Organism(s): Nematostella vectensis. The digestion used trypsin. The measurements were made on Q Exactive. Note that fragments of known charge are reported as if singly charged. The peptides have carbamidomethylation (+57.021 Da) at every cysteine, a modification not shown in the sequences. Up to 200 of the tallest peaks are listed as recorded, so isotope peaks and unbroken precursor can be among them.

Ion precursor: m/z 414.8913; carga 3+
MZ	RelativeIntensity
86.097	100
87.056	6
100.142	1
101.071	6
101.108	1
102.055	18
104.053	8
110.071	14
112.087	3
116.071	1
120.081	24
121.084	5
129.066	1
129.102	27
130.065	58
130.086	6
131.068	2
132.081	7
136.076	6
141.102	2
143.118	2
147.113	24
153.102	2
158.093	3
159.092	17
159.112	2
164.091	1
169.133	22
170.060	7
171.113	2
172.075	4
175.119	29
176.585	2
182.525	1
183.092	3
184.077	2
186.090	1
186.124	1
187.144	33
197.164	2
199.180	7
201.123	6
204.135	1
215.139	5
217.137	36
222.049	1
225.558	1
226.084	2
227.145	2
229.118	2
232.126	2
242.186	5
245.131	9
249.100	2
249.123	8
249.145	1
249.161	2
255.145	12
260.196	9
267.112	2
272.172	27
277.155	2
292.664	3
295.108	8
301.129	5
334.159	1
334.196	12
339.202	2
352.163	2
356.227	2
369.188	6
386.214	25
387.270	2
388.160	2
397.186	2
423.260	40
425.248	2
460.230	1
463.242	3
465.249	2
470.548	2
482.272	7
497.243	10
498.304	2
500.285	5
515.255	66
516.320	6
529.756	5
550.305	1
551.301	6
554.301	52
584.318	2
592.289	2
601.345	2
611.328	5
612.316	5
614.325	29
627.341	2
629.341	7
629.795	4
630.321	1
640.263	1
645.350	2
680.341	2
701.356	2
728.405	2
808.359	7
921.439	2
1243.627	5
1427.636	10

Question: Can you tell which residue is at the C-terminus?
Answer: Arginine (R).

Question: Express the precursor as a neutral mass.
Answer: 1241.652 Da, from (m/z − 1.00728) × 3.

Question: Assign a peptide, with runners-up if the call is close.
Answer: KINWSVENPR
Chance of being right: 0.99

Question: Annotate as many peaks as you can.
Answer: 86.097 imm. L/I | 87.056 imm. N | 101.108 a1 | 102.055 imm. E | 112.087 imm. R-NH3 | 158.093 y1-NH3 | 159.092 imm. W | 175.119 y1 | 242.186 b2 | 249.123 y4-H2O 2+ | 255.145 y2-NH3 | 272.172 y2 | 339.202 b3-NH3 | 356.227 b3 | 369.188 y3-NH3 | 386.214 y3 | 388.160 NWS internal | 497.243 y4-H2O | 515.255 y4 | 601.345 a5 | 611.328 b5-H2O | 612.316 b5-NH3 | 614.325 y5 | 629.341 b5 | 701.356 y6 | 728.405 b6

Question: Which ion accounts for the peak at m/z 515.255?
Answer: m/z 515.255 is due to y4, that is, the last 4 residues (ENPR), charge 1+.

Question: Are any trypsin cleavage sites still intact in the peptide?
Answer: 1, located after K1.